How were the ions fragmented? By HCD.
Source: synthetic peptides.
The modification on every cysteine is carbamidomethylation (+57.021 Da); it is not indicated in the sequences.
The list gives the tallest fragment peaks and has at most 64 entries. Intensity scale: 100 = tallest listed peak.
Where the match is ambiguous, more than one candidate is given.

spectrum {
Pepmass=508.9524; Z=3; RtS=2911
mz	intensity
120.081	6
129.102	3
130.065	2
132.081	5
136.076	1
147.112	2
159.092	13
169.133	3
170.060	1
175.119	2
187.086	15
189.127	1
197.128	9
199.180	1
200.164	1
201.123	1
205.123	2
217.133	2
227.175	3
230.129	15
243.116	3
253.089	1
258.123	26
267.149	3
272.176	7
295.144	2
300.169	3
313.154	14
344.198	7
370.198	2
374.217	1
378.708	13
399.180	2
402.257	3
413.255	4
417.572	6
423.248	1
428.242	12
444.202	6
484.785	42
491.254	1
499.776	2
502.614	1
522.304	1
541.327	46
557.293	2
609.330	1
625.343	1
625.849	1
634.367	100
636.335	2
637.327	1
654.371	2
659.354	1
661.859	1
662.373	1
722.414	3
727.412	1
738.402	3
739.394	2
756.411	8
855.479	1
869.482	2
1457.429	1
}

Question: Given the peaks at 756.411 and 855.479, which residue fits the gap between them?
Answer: gap=99.068; residue=valine (V); residue mass=99.068

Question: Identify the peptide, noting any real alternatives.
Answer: AWWILVPAADRAR (confidence 0.99)

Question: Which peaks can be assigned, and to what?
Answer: 175.119 y1+, 402.257 y3+, 659.354 y6+, 756.411 y7+, 378.708 y7++, 855.479 y8+, 428.242 y8++, 484.785 y9++, 541.327 y10++, 634.367 y11++, 423.248 y11+++, 727.412 y12++, 258.123 b2+, 444.202 b3+, 738.402 y7-H2O+, 370.198 y7-NH3++, 625.849 y11-NH3++, 230.129 a2+, 169.133 int VP-CO, 197.128 int VP, 199.180 int IL-CO, 227.175 int IL, 272.176 int WI-CO, 300.169 int WI, 413.255 int WIL, 159.092 Imm-W